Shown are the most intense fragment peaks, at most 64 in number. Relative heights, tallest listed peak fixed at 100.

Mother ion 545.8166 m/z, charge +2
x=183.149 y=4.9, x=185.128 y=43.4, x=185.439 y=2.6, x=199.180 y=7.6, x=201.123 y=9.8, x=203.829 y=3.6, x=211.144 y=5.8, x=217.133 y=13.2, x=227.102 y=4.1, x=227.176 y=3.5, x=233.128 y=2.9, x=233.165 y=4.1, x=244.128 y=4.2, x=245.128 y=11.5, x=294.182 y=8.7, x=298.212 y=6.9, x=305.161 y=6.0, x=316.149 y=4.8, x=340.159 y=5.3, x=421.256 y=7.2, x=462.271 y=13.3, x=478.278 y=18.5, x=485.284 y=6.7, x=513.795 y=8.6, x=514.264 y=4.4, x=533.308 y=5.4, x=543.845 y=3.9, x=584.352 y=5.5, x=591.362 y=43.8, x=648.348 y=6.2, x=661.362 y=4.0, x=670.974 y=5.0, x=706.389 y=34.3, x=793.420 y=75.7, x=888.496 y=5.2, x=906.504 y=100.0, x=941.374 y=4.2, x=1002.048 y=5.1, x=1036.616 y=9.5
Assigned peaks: 185.128 = b2+, 199.180 = internal IL-CO, 201.123 = internal LS, 227.176 = internal IL, 298.212 = b3+, 305.161 = y2-NH3+, 316.149 = internal LSD, 421.256 = y3+, 478.278 = y4+, 591.362 = y5+, 706.389 = y6+, 793.420 = y7+, 888.496 = y8-H2O+, 906.504 = y8+
ID: AILSDLGVFR
Estimated confidence: 99%
Modifications: none | Intensity explained: 71% | Cleavages seen: 6 of 9 | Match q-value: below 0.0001 | Protein match: Uncharacterized protein (CT0959, Q8KDT5) | Taxon: Chlorobaculum tepidum | Precursor neutral mass: 1089.619 Da

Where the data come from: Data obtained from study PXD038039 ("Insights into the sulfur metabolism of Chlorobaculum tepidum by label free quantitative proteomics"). Species of origin: Chlorobaculum tepidum TLS. Sample conditions: material: whole cell lysate; time: 40 hours post incubation. The proteins had been digested by trypsin. Fragmentation used: HCD.